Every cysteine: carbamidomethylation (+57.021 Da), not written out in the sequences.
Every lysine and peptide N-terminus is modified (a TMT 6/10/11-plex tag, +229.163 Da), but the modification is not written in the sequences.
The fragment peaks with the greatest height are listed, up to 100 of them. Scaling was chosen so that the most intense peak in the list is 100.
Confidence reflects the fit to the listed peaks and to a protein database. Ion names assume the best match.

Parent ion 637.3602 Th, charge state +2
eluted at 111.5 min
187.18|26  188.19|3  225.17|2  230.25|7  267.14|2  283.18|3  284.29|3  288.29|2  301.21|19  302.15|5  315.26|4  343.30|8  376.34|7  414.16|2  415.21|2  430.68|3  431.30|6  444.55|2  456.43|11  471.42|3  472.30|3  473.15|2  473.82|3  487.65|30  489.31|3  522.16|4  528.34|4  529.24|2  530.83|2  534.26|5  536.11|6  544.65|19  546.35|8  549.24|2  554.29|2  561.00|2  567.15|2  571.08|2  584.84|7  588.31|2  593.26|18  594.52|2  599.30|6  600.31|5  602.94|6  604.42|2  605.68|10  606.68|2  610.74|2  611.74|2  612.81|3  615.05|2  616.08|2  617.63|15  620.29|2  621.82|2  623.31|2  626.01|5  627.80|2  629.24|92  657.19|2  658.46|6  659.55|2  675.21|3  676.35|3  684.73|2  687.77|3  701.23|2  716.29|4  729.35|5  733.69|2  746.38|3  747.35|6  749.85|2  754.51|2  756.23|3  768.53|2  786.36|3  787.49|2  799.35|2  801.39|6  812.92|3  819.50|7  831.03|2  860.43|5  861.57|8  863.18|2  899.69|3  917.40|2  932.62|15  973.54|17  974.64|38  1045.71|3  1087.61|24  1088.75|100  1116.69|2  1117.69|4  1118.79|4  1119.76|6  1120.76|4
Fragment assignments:
187.18: y2 +PA
528.34: y5 +NIN
471.42: b3 +AAV
599.30: b4 +Q
746.38: b5 +F
860.43: b6 +N
1087.61: b8 +IN
283.18: y3-H2O
786.36: y7-NH3
729.35: b5-NH3
301.21: b1 or y3
973.54: y9 or b7
629.24: precursor-NH3^2+
529.24: y5 M+1
787.49: y7-NH3 M+1
Hits:
  AAVQFNINPA [almost certain]
Molecular formula: C55[13C]4H93N14[15N]O16
Explained intensity: 30%
Bonds covered: 5 of 9
Observed mass: 1272.706 Da

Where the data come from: Organism: Paratrimastix pyriformis. enzyme=trypsin. Instrument: Orbitrap Fusion (fragmentation by CID). Fragment tolerance: 0.5 m/z.